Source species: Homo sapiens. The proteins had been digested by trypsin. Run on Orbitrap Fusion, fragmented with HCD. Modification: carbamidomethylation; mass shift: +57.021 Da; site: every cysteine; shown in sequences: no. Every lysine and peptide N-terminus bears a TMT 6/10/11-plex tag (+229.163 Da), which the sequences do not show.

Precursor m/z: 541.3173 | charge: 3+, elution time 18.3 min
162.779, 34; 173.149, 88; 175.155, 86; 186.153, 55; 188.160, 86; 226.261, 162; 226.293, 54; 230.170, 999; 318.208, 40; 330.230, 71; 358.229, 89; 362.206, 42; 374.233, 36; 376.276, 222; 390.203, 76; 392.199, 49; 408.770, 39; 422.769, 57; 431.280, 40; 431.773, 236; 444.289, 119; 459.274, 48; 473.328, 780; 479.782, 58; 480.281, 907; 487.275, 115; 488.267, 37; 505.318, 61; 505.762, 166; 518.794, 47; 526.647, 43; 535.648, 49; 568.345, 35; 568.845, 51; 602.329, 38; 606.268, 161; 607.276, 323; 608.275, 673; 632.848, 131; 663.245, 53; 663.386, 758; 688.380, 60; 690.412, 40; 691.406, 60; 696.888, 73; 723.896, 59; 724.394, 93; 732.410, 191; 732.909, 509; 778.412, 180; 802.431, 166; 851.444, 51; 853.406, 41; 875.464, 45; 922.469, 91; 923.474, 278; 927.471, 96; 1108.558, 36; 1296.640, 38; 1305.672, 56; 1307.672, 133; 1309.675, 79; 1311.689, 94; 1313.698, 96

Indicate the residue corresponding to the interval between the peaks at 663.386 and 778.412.
Gap of 115.026 observed, consistent with residue mass 115.027 for aspartate (D).

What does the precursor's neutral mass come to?
With 1.00728 as the proton mass, (m/z − 1.00728) × 3 = 1620.930 Da.

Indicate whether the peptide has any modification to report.
No, there is none to report.

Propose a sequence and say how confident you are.
QEKDGTEK [99%]

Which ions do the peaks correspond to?
tag ion = 230.170 | a1 = 330.230 | b1 = 358.229 | y1 = 376.276 | b3^2 = 422.769 | a2 = 459.274 | b4^2 = 480.281 | b2 = 487.275 | y2 = 505.318 | y6^2 = 568.345 | y4 = 663.386 | y5 = 778.412

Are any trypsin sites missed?
1; cleavage was missed after K3.

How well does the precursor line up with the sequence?
The deviation from the calculated m/z of 541.3170 is +0.6 ppm.